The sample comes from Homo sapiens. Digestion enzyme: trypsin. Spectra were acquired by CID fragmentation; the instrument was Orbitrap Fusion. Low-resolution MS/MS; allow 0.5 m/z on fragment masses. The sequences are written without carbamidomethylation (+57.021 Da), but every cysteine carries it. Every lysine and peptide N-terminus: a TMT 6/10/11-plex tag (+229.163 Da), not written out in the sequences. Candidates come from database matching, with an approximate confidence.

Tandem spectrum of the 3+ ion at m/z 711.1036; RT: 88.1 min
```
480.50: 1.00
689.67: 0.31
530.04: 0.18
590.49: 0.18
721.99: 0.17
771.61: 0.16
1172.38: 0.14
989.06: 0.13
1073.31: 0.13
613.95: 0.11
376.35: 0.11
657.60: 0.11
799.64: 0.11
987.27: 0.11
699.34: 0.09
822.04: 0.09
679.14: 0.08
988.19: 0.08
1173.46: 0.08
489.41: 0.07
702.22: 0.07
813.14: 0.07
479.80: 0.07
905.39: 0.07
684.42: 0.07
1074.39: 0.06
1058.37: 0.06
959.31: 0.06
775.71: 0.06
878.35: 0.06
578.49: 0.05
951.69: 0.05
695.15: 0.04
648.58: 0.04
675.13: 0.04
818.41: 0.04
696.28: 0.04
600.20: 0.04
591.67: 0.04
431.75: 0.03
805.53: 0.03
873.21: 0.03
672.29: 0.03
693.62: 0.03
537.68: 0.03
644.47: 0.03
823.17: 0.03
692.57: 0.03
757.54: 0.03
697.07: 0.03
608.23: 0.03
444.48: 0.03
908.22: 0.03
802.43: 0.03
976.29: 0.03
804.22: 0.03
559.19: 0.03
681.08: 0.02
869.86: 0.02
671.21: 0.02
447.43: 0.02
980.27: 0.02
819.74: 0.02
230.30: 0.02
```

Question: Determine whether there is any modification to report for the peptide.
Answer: None to report.

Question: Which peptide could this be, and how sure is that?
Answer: SLKGDVPASEVTLK
How sure: confident, 99%

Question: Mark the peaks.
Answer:
m/z 376.35: y1
m/z 480.50: b5(2+)
m/z 489.41: y2
m/z 530.04: b6(2+)
m/z 590.49: y3
m/z 591.67: y3 iso1
m/z 613.95: b8(2+)
m/z 644.47: y10(2+)
m/z 657.60: b9(2+)
m/z 689.67: y4
m/z 721.99: b10(2+)
m/z 771.61: b11(2+)
m/z 822.04: b12(2+)
m/z 908.22: y13(2+)

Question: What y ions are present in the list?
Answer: y1, y2, y3, y4, y10 and y13.

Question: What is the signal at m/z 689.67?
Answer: Peak m/z 689.67 -> y4: the last 4 residues (VTLK), charge 1+.

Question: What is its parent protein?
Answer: Zinc finger protein 532 (ZNF532, Q9HCE3), residues 109 to 122.